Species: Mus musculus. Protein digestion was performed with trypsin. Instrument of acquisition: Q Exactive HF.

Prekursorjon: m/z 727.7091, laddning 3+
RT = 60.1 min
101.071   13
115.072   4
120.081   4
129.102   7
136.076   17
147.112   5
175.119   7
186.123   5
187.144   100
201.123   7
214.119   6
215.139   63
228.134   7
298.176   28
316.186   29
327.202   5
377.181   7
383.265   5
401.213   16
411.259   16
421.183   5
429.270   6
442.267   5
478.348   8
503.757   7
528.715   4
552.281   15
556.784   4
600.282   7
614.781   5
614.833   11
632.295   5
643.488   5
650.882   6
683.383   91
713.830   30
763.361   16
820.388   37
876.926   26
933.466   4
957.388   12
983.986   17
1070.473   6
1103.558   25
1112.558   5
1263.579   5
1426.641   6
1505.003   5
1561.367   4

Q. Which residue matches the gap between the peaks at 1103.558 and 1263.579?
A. Peak-to-peak difference 160.021; matches cysteine (C) with carbamidomethylation, residue mass 160.031.

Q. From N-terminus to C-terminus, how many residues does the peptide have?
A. 19 residues long.

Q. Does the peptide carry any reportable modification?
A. Yes, this peptide has carbamidomethylation on C9.

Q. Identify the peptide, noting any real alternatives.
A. TLTLINVYC(+57.02)PHADPGKPER (prob. 0.99)

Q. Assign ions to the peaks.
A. 136.076: imm(Y); 175.119: y1; 186.123: int. GK; 187.144: a2; 214.119: int. NV; 215.139: b2; 228.134: int. IN; 298.176: b3-18; 316.186: b3; 327.202: int. INV; 377.181: int. NVY; 401.213: y3; 411.259: b4-18; 421.183: int. PHAD; 429.270: b4; 442.267: int. TLIN; 503.757: y9^2; 552.281: y10^2; 632.295: y11^2; 683.383: y6; 713.830: y12^2; 763.361: y13^2; 820.388: y14^2; 876.926: y15^2; 933.466: y16^2; 983.986: y17^2; 1103.558: y10; 1263.579: y11; 1426.641: y12

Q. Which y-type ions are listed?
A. y1, y3, y6, y9, y10, y11, y12, y13, y14, y15, y16 and y17.

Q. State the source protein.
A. DNA-(apurinic or apyrimidinic site) endonuclease 2 (Apex2, Q68G58), residues 148 to 166.

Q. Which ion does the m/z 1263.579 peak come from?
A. The peak at m/z 1263.579 comes from y11, that is, the last 11 residues (CPHADPGKPER), charge 1+.